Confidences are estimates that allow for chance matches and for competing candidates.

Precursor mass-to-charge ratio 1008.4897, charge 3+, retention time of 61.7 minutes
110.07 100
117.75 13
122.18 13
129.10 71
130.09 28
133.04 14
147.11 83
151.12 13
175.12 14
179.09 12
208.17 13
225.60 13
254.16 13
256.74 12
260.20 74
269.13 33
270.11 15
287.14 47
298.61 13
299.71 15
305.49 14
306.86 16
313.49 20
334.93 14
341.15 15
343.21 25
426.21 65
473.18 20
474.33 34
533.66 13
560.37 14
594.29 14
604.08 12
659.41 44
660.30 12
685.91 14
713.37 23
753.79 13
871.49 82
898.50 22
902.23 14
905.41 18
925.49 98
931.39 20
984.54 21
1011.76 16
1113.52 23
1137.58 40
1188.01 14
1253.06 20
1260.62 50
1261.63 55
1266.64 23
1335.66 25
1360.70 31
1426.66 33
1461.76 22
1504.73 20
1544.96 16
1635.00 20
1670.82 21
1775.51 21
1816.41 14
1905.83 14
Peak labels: y1+ +K = 147.11, y2+ +L = 260.20, y4+ +TL = 474.33, y6+ +GQ = 659.41, y8+ +PD = 871.49, y11+ +TC[Carbamidomethyl]Q = 1260.62, b2+ +RP = 254.16, b4+ +GD = 426.21, b8+ = 925.49, b10+ +PD = 1137.58, y1-H2O+ = 129.10, y1-NH3+ = 130.09, int. GQT-H2O = 269.13, int. PGD = 270.11, int. GQT = 287.14, int. PDQ = 341.15, H immonium = 110.07, C(cam) immonium = 133.04, y11+ M+1 = 1261.63
Peptide: RPGDVWTLPDQC[Carbamidomethyl]HTVTC[Carbamidomethyl]QPDGQTLLK picked at isotope +1 - fair, 70%; or RPGDVWTLPDQ[Deamidated]C[Carbamidomethyl]HTVTC[Carbamidomethyl]QPDGQTLLK - speculative, 15%
Taxon: Homo sapiens | Neutral mass: 3022.447 Da (M+1 peak)

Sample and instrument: Species sampled: Homo sapiens. Protein digestion was performed with trypsin. MS/MS fragmentation: HCD.